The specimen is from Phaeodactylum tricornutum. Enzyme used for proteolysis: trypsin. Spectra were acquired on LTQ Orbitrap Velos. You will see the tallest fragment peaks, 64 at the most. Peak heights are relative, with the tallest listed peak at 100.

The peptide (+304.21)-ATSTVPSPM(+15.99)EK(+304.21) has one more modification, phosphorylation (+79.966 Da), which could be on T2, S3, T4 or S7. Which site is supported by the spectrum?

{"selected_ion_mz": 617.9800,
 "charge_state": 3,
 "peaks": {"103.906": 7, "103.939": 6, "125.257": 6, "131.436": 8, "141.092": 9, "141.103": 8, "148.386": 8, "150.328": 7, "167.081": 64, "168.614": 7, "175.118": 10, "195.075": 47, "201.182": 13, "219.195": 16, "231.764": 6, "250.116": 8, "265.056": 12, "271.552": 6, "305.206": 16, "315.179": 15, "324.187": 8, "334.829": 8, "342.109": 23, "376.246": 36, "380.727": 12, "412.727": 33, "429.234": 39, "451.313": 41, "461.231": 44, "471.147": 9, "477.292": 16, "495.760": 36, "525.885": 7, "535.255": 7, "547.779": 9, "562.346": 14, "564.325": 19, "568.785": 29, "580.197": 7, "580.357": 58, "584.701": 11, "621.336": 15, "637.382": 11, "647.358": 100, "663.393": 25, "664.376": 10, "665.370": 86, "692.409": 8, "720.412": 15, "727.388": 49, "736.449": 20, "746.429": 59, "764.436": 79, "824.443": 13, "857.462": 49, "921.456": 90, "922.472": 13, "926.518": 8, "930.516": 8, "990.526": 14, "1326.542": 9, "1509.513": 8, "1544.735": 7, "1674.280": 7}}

Placement on S7 fits b4 at 665.370 and b5 at 764.436; placement on T4 does not. The observation of b3 at 564.325, b4 at 665.370 and b5 at 764.436 is consistent with S7 and inconsistent with S3. S7, not T2, is consistent with b3 at 564.325, b4 at 665.370 and b5 at 764.436. The position is S7, as in (+304.21)-ATSTVPS(+79.97)PM(+15.99)EK(+304.21).

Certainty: secure, 99%
Labelled peaks: 265.056 (internal PS(+79.97)), 376.246 (b1), 380.727 (y4-CH4SO²⁺), 412.727 (y4²⁺), 451.313 (y1), 477.292 (b2), 495.760 (y6-H3PO4²⁺), 562.346 (y2-H2O), 564.325 (b3), 580.357 (y2), 647.358 (b4-H2O), 663.393 (y3-CH4SO), 665.370 (b4), 727.388 (y3), 746.429 (b5-H2O), 764.436 (b5), 824.443 (y4), 930.516 (b7-H3PO4)